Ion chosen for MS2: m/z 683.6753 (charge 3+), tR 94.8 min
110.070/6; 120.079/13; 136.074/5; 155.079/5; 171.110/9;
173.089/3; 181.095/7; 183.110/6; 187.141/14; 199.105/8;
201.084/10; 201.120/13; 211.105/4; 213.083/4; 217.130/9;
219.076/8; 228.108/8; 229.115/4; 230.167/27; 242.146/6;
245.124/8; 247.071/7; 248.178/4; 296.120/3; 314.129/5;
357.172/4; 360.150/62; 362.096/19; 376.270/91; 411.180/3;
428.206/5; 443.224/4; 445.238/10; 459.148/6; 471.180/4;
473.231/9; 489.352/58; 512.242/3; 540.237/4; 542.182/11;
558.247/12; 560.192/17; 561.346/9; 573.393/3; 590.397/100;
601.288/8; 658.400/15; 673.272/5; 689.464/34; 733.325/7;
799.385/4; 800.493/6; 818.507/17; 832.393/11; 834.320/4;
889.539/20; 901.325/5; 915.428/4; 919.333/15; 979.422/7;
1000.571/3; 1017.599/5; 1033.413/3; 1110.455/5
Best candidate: MDDPTPFDIQAEVTLK[TMT6plex] [99%]
PTMs: a TMT 6/10/11-plex tag on K16 | Molecular formula: C88[13C]4H146N19[15N]O30S | Precursor error: -14.5 ppm | Explained intensity: 82% | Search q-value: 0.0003 | From protein: Carbonyl reductase [NADPH] 3 (Cbr3, Q8K354)
Matched peaks:
m/z 590.397: y3
m/z 376.270: y1
m/z 360.150: int. PFD
m/z 489.352: y2
m/z 689.464: y4
m/z 230.167: tag ion
m/z 889.539: y6
m/z 362.096: b3
m/z 818.507: y5
m/z 560.192: b5
m/z 919.333: b8
m/z 120.079: imm(F)
m/z 201.120: int. VT
m/z 558.247: int. PTPFD
m/z 542.182: b5-H2O
m/z 201.084: int. AE
m/z 473.231: int. PFDI
m/z 171.110: int. PT-CO
m/z 217.130: int. PF-CO
m/z 245.124: int. PF
m/z 601.288: int. PFDIQ
m/z 219.076: a2
m/z 199.105: int. PT
m/z 247.071: b2
m/z 181.095: int. PT-H2O
m/z 242.146: int. IQ
m/z 183.110: int. VT-H2O
m/z 800.493: y5-H2O
m/z 459.148: b4
m/z 428.206: int. DIQA
m/z 314.129: int. DPT
m/z 901.325: b8-H2O
m/z 1017.599: y7
m/z 229.115: int. DI
m/z 213.083: int. DP
m/z 357.172: int. DIQ
m/z 443.224: int. PTPF
m/z 296.120: int. DPT-H2O
m/z 411.180: int. DPTP
m/z 173.089: int. AE-CO
m/z 1000.571: y7-NH3

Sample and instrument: The material is from Mus musculus. Recorded for this sample: run type: fraction series; material: striatum; mixed conditions: vehicle + L-dopa and sitagliptin + L-dopa; fraction: fraction 07. The digesting enzyme was trypsin. MS/MS on Orbitrap Exploris 240, fragmentation by HCD.